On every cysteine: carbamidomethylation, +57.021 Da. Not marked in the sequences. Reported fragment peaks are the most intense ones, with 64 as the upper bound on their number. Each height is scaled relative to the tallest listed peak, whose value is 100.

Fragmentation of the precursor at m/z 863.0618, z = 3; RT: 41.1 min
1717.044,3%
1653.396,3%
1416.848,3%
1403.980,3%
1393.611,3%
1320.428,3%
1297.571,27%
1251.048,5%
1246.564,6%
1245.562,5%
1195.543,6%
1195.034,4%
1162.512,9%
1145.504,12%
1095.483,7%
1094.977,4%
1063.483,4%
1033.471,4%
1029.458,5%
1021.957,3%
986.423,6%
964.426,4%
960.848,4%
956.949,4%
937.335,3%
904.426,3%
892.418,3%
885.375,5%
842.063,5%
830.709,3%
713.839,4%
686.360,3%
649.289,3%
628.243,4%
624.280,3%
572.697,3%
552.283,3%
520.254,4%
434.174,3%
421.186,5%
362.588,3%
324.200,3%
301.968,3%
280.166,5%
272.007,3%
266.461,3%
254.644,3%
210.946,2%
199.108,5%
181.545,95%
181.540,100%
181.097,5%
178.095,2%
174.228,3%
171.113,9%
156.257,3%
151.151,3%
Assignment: PTVTMM[Oxidation]QVEEKPDVTYSDVGGCK, probability 95% or PTVTM[Oxidation]MQVEEKPDVTYSDVGGCK, probability 5%
Modified residues: oxidation on M6 | Precursor error: -0.6 ppm | Intensity explained: 31% | Cleavages seen: 13 of 22 | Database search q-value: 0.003 | Protein: 26S proteasome regulatory subunit 7 (PSMC2, P35998) | Protein's organism: Homo sapiens | Termini: one end was not made by the enzyme | Order not shown by the fragments: M6-V8, P12-V14, Y16-D18, G20-K23
Peaks accounted for (first sequence):
m/z 171.11: a2
m/z 181.10: b2-H2O
m/z 199.11: b2
m/z 280.17: b3-H2O
m/z 421.19: y4
m/z 520.25: y5
m/z 649.29: y12^2
m/z 830.71: y22^3
m/z 885.38: y8
m/z 904.43: b8
m/z 986.42: y9
m/z 1029.46: y18^2
m/z 1033.47: b9
m/z 1094.98: y19^2
m/z 1095.48: y19^2 isotope
m/z 1145.50: y20^2
m/z 1162.51: b10
m/z 1195.03: y21^2
m/z 1195.54: y21^2 isotope
m/z 1245.56: y22^2
m/z 1297.57: y12

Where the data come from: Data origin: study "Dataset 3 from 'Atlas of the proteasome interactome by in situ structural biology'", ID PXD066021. The sample was obtained from Homo sapiens. Sample details: strain: HCT116; material: cells; genotype: RPN11 biotin-TEV tagged knock-in; treatment: in situ SDA UV crosslinking. Proteolysis was carried out with trypsin. What were the spectra measured on? Orbitrap Eclipse.